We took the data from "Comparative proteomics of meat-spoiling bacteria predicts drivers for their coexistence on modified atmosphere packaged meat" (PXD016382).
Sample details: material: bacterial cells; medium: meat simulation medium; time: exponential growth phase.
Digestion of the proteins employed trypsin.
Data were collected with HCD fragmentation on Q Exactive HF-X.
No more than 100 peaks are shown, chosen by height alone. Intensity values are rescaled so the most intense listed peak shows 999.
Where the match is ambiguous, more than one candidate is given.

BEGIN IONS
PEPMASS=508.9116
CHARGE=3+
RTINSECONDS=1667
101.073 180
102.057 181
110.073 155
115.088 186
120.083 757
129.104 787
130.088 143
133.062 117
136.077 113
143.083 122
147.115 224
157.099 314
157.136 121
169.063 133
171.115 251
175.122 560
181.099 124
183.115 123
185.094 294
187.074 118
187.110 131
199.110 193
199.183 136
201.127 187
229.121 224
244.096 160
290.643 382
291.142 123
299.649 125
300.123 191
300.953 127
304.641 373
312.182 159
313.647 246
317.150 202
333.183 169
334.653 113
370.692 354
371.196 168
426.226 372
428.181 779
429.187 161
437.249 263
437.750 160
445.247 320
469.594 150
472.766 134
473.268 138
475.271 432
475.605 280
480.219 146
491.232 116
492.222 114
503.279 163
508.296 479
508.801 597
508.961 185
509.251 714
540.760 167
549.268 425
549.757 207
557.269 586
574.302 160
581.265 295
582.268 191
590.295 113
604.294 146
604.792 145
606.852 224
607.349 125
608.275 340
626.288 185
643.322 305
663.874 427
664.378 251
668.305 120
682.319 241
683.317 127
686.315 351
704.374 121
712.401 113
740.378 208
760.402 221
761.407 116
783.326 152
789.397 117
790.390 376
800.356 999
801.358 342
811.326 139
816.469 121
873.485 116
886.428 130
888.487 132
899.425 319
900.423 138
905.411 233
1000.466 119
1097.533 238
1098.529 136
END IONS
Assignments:
- y1 +R, 175.122
- y2 +H, 312.182
- y3 +N, 426.226
- y4 +M, 557.269
- y5 +E, 686.315
- y6 +N, 800.356
- y7 +V, 899.425
- y8 +T, 1000.466
- y9 +P, 1097.533
- y9++, 549.268
- b2 +PS, 185.094
- b3 +D, 300.123
- b4 +Q, 428.181
- b6 +PT, 626.288
- y5-H2O, 668.305
- y5-H2O++, 334.653
- y6-NH3, 783.326
- y8-NH3++, 492.222
- y9-NH3++, 540.760
- y10-H2O++, 604.294
- b6-H2O, 608.275
- a2, 157.099
- Imm-Q, 101.073
- Imm-E, 102.057
- Imm-H, 110.073
- b4 iso1, 429.187
- y10-H2O++ iso1, 604.792
- y6 iso1, 801.358
- y7 iso1, 900.423
- y9 iso1, 1098.529
Proposed sequence: PSDQPTVNEMNHR, high
Formula: C61H97N21O23S; Monoisotopic mass: 1523.6787 Da; Precursor mass error: +22.5 ppm; Backbone bonds with an ion: 11 of 12; Specificity: one end was not made by the enzyme